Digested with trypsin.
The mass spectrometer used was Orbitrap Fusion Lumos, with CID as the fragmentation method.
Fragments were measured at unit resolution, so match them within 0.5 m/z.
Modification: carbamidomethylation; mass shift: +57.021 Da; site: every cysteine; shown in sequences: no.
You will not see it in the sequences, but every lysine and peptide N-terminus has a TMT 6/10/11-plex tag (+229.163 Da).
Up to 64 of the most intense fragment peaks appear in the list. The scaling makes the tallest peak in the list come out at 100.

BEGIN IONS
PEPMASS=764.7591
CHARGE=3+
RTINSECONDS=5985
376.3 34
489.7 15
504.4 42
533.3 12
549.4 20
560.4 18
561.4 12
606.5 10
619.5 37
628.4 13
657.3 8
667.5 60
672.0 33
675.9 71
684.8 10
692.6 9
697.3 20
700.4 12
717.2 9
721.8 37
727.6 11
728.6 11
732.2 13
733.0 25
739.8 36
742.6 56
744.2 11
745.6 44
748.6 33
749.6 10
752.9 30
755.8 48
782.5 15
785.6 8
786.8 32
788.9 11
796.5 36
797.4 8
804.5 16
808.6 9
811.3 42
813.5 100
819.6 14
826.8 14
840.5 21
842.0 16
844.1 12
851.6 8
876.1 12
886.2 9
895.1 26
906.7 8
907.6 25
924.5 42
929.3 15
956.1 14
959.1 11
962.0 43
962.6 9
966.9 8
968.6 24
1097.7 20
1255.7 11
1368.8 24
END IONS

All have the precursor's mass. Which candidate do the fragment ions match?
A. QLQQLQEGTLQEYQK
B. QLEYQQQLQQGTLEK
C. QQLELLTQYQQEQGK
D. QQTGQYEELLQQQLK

A = QLQQLQEGTLQEYQK. Looking at matched b and y ions, we get 11 for A, 1 for B, 5 for C and 3 for D.

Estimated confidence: firm
Assignments: y1 at 376.3, y2 at 504.4, b7^2+ at 549.4, b9-H2O^2+ at 619.5, b9^2+ at 628.4, y3 at 667.5, b10-H2O^2+ at 675.9, b10^2+ at 684.8, y4 at 796.5, y4 M+1 at 797.4, b12-H2O^2+ at 804.5, b12^2+ at 813.5, b5 at 840.5, b13-H2O^2+ at 886.2, b13^2+ at 895.1, y5-H2O at 906.7, y5 at 924.5, b14^2+ or y14-H2O^2+ at 959.1, b6 at 968.6, b7 at 1097.7, b9 at 1255.7, b10 at 1368.8